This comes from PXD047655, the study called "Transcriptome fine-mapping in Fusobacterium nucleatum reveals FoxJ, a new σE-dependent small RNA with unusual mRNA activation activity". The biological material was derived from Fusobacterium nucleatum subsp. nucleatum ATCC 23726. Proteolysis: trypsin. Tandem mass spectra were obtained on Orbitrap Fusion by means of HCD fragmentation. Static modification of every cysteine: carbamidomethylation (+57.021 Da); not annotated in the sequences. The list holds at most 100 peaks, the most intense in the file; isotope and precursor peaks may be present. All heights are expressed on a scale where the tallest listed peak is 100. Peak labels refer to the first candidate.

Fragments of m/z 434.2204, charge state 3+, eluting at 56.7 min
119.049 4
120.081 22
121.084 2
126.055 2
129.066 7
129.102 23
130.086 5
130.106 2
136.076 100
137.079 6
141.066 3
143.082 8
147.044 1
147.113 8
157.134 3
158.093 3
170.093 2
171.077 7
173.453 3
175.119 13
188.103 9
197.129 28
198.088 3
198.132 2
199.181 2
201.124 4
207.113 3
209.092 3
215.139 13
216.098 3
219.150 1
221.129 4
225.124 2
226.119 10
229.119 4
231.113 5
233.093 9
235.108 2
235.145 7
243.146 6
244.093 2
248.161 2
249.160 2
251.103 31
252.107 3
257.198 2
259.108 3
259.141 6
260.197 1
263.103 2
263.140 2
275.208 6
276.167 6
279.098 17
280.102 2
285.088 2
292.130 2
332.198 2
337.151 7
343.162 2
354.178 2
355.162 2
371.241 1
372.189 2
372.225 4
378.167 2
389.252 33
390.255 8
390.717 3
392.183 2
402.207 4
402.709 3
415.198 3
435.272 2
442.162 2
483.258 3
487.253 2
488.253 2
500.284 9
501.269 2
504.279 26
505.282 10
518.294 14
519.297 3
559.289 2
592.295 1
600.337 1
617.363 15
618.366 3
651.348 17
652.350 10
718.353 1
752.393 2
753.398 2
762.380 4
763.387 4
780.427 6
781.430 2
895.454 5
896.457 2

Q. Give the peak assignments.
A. 147.11: y1 | 275.21: y2 | 389.25: y3 | 518.29: y4 | 617.36: y5 | 780.43: y6 | 390.72: y6(2+) | 895.45: y7 | 129.10: y1-H2O | 130.09: y1-NH3 | 257.20: y2-H2O | 371.24: y3-H2O | 372.23: y3-NH3 | 500.28: y4-H2O | 501.27: y4-NH3 | 600.34: y5-NH3 | 225.12: b2-H2O | 215.14: a2 | 343.16: internal VEN | 354.18: internal ENK-H2O | 372.19: internal ENK | 378.17: internal DYV | 392.18: internal LYD | 442.16: internal YDY | 136.08: Imm-Y | 130.11: y1-H2O+i | 137.08: Imm-Y+i | 390.26: y3+i | 519.30: y4+i | 618.37: y5+i | 781.43: y6+i | 896.46: y7+i

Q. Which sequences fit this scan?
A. ELYDYVENKK [99%]

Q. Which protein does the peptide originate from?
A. Dihydrofolate synthase/folylpolyglutamate synthase (folC, D5RA58), residues 365 to 374.

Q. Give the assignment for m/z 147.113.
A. m/z 147.113 is labelled y1, which refers to the last residue (K), charge 1+.